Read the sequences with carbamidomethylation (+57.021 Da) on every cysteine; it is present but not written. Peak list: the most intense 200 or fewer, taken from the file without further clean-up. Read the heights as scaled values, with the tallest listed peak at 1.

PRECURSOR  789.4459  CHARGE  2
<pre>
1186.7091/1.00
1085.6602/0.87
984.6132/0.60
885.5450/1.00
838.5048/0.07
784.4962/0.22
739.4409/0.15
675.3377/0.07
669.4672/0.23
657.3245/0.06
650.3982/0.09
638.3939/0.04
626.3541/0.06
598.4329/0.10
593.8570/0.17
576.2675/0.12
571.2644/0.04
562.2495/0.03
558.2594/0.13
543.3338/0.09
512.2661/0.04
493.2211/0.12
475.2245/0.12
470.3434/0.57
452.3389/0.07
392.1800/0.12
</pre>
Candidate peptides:
- YDITTVTDAKPLIK - very high
Theoretical neutral mass: 1576.8712 Da
Error: +3.8 ppm
Explained intensity: 78%
Backbone bonds with an ion: 8 of 13
Precursor neutral mass: 1576.877 Da
Fragment annotation:
y5 598.4329
y6 669.4672
y7 784.4962
y8 885.5450
y9 984.6132
y10 1085.6602
y10(2+) 543.3338
y11 1186.7091
y11(2+) 593.8570
y12(2+) 650.3982
b3 392.1800
b4-H2O 475.2245
b5-H2O 576.2675
b6-H2O 675.3377

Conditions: Sample from Arabidopsis thaliana. The sample: strain: Col-0; time: 2.5 weeks growth; medium: soil, 16 hour photoperiod. The proteins had been digested by trypsin. Instrument used: Q Exactive.